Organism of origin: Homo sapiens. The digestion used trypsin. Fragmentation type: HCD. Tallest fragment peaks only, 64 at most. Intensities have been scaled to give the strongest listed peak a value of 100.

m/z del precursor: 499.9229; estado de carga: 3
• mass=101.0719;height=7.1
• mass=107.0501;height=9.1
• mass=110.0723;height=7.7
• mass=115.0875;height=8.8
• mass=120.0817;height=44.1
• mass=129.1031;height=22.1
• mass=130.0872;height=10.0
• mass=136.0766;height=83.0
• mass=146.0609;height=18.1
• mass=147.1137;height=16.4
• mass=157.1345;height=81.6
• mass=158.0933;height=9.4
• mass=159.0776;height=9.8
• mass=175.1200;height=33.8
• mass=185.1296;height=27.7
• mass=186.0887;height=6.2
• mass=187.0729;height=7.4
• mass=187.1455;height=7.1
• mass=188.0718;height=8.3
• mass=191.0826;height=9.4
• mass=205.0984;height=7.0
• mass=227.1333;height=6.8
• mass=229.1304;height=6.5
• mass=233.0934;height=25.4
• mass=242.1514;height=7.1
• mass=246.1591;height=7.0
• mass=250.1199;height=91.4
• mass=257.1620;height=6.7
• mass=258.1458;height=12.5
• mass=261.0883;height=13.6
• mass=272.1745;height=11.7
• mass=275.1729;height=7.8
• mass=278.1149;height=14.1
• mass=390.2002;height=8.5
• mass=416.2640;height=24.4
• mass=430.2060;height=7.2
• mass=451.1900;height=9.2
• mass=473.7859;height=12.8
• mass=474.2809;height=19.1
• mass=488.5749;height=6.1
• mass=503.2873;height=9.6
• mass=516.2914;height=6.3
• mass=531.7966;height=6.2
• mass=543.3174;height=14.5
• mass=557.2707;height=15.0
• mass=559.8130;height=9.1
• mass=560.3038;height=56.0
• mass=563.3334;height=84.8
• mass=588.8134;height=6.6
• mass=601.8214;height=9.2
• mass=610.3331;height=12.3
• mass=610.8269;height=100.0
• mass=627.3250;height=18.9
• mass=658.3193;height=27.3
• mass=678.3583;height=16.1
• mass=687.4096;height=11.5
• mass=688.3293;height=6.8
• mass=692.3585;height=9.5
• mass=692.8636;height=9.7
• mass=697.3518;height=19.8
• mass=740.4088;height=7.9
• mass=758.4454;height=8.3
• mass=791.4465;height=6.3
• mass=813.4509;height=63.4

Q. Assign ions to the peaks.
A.
175.1200 → y1+ +R
246.1591 → y2+ +A
416.2640 → y4+ +GL
563.3334 → y5+ +F
678.3583 → y6+ +N(deam)
791.4465 → y7+ +L
474.2809 → y8++ +R
531.7966 → y9++ +D
560.3038 → y10++ +G
610.8269 → y11++ +T
692.3585 → y12++ +Y
278.1149 → b2+ +NY
158.0933 → y1-NH3+
229.1304 → y2-NH3+
601.8214 → y11-H2O++
261.0883 → b2-NH3+
250.1199 → a2+
157.1345 → LA-CO internal
159.0776 → TG internal
185.1296 → LA internal
205.0984 → FG internal
242.1514 → GLA internal
430.2060 → TGDR internal
120.0817 → immonium F
136.0766 → immonium Y
692.8636 → y12++ 13C

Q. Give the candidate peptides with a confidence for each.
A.
1. NYTGDRLN(deam)FGLAR [0.99]

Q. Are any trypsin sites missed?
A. Number missed: 1, directly after R6.

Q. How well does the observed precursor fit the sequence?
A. Calculated m/z 499.9197 implies an error of +6.5 ppm.

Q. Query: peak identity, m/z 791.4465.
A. The peak at m/z 791.4465 is the ion y7+, which here means the last 7 residues (LNFGLAR), charge 1+.